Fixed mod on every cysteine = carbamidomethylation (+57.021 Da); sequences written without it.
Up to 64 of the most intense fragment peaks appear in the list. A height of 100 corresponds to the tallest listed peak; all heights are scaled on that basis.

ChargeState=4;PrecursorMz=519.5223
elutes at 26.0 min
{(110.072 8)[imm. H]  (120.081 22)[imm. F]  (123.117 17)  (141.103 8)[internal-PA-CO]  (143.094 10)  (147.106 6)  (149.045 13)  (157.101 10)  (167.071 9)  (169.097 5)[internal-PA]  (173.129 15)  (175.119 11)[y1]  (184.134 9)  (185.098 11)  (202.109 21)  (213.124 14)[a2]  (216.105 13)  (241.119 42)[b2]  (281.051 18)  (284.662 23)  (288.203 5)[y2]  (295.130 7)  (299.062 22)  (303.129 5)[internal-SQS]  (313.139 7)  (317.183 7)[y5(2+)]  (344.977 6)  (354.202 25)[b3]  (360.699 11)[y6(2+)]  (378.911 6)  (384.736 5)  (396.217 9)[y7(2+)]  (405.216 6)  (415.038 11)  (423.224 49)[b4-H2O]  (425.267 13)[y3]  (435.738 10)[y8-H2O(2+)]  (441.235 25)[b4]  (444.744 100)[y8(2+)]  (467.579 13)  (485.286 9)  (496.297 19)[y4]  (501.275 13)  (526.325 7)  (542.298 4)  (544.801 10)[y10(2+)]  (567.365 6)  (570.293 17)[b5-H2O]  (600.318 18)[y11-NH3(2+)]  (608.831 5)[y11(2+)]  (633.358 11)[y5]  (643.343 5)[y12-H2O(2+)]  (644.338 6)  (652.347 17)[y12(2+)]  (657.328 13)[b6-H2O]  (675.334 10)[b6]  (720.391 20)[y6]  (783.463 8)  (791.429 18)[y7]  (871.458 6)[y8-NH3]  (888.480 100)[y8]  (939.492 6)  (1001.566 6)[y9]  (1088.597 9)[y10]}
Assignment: [Delta:H(2)C(2)]-VDLSFSPSQSLPASHAHLR - very likely
Calculated mass: 2074.0596 Da
Explained intensity: 67%
Bond coverage: 16 of 18
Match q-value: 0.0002
Source protein: Alpha-2-macroglobulin (A2M, P01023)
Location: 568-586
Taxon: Homo sapiens
Order taken from the database: V1-D2, F5-S6

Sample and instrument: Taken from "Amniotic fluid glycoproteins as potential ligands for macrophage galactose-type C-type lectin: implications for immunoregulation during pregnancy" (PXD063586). The biological source of the sample is Homo sapiens. The digestion used trypsin. Instrument | Orbitrap Exploris 480.